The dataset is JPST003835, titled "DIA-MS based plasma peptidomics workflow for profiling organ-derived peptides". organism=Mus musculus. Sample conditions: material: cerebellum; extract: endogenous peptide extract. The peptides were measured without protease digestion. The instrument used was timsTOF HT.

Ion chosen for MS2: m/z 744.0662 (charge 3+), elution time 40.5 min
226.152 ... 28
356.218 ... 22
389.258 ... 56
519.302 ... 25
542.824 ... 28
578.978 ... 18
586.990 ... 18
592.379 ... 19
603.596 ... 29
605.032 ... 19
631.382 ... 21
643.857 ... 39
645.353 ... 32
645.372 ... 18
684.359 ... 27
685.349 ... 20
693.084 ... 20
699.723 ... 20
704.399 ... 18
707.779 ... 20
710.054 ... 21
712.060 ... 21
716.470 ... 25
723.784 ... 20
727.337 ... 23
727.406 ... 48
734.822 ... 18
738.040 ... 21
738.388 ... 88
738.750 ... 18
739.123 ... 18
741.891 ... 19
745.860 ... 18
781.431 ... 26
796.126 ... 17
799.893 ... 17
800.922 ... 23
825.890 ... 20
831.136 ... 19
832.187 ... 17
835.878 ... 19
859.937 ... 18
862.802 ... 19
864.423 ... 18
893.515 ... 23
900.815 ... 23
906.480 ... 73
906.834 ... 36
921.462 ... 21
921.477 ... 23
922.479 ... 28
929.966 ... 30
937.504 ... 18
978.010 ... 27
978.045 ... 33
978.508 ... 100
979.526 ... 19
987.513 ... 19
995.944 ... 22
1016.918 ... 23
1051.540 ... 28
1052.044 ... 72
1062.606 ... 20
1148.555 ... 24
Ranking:
* KFLELLPKDSDYYNMLLK: fairly confident
Modified residues: none | Elemental formula: C105H164N22O29S | Share of listed intensity explained: 19% | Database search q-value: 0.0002 | Source protein: AP-2 complex subunit beta (Ap2b1, Q9DBG3) | Species: Mus musculus | Observed mass: 2229.177 Da
Peak identities:
226.152 ... 28 n/a
356.218 ... 22 n/a
389.258 ... 56 b(3)
519.302 ... 25 n/a
542.824 ... 28 b(9)++
578.978 ... 18 n/a
586.990 ... 18 n/a
592.379 ... 19 n/a
603.596 ... 29 n/a
605.032 ... 19 n/a
631.382 ... 21 b(5)
643.857 ... 39 b(11)++
645.353 ... 32 n/a
645.372 ... 18 n/a
684.359 ... 27 n/a
685.349 ... 20 n/a
693.084 ... 20 n/a
699.723 ... 20 n/a
704.399 ... 18 n/a
707.779 ... 20 n/a
710.054 ... 21 n/a
712.060 ... 21 n/a
716.470 ... 25 n/a
723.784 ... 20 n/a
727.337 ... 23 n/a
727.406 ... 48 n/a
734.822 ... 18 n/a
738.040 ... 21 n/a
738.388 ... 88 p-NH3+++
738.750 ... 18 n/a
739.123 ... 18 n/a
741.891 ... 19 n/a
745.860 ... 18 n/a
781.431 ... 26 y(6)
796.126 ... 17 n/a
799.893 ... 17 n/a
800.922 ... 23 n/a
825.890 ... 20 n/a
831.136 ... 19 n/a
832.187 ... 17 n/a
835.878 ... 19 n/a
859.937 ... 18 n/a
862.802 ... 19 n/a
864.423 ... 18 n/a
893.515 ... 23 n/a
900.815 ... 23 n/a
906.480 ... 73 n/a
906.834 ... 36 n/a
921.462 ... 21 n/a
921.477 ... 23 y(15)++
922.479 ... 28 n/a
929.966 ... 30 n/a
937.504 ... 18 n/a
978.010 ... 27 y(16)++
978.045 ... 33 n/a
978.508 ... 100 n/a
979.526 ... 19 n/a
987.513 ... 19 n/a
995.944 ... 22 n/a
1016.918 ... 23 n/a
1051.540 ... 28 y(17)++
1052.044 ... 72 n/a
1062.606 ... 20 n/a
1148.555 ... 24 n/a